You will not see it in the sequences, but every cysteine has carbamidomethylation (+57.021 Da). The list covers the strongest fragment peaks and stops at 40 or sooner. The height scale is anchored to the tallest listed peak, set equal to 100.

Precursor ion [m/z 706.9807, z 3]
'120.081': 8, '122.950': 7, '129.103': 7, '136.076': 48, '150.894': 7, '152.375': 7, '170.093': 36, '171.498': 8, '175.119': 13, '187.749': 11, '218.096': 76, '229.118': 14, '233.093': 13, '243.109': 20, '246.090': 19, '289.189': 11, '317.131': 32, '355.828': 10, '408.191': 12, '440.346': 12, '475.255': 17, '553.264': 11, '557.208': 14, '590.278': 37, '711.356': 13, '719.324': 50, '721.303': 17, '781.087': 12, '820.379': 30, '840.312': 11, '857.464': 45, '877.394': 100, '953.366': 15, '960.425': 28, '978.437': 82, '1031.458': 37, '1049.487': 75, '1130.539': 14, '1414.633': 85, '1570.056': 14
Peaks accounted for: 289.189 (y(3)), 475.255 (y(5)), 590.278 (y(6)), 719.324 (y(7)), 820.379 (y(8)), 877.394 (y(9)), 978.437 (y(10)), 1049.487 (y(11)), 246.090 (b(2)), 317.131 (b(3)), 721.303 (b(7)), 129.103 (y(1)-H2O), 960.425 (y(10)-H2O), 1031.458 (y(11)-H2O), 1130.539 (y(12)-H2O), 557.208 (b(6)-NH3), 218.096 (a(2)), 120.081 (Imm-F), 136.076 (Imm-Y)
Plausible peptides:
#1 NMAEAGFYSVATGTEDADAAK	near certain
Chemical formula: C89H135N23O35S; Matched intensity: 65%; Measured neutral mass: 2117.920 Da; Residues the ladder does not order: N1-M2, E4-F7, Y8-V10, A17-D18, A19-K21

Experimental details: Species listed for the study: Spodoptera frugiperda and Trichoplusia ni. Sample conditions: strain: High Five; material: cells; extract: tryptic peptides, high pH reversed-phase prefractionated; method: MaxQuant Andromeda peak list, HCD FTMS. The protein sample was treated with trypsin for digestion. Charge deconvolution was applied to those fragments whose charge was readable.